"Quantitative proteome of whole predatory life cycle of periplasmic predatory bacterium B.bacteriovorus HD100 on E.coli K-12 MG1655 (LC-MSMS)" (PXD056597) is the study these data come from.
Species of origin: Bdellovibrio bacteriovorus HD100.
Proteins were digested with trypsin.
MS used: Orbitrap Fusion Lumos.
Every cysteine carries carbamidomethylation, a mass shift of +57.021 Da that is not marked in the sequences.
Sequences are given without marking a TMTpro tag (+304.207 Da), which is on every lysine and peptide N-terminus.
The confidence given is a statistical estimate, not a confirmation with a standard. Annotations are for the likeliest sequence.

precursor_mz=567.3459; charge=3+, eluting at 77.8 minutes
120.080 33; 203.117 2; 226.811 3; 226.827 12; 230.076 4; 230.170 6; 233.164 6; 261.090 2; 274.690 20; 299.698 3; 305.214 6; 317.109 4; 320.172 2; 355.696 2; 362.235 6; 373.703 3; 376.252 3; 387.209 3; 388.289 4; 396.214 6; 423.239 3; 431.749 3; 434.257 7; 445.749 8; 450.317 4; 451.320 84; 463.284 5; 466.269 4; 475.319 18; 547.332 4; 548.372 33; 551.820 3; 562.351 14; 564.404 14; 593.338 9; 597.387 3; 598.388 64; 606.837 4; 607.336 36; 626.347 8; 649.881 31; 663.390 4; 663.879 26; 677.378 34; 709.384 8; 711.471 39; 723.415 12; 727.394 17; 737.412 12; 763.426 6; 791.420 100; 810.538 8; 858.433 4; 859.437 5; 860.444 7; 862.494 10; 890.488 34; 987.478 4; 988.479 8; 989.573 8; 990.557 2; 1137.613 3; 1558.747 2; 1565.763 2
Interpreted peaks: [(791.420, "b5"), (451.320, "y1"), (598.388, "y2"), (711.471, "y3"), (677.378, "b4"), (890.488, "b6"), (120.080, "imm(F)"), (475.319, "b2"), (562.351, "b3"), (862.494, "a6"), (810.538, "y4"), (763.426, "a5"), (305.214, "intact tag"), (362.235, "b1"), (317.109, "internal SDN"), (230.076, "internal DN"), (299.698, "y2^2+")]
Possible peptides:
#1 GLSDNVVIFK (prob. 0.99)
Modified residues: only the fixed ones; Elemental formula: C66[13C]14H132N14[15N]4O21; Calculated mass: 1699.0166 Da; Precursor error: -0.4 ppm; Intensity explained: 55%; Protein: Peptide ABC transporter, permease protein (Bd0358, Q6MQU8); Species: Bdellovibrio bacteriovorus; Stretches of unproven order: none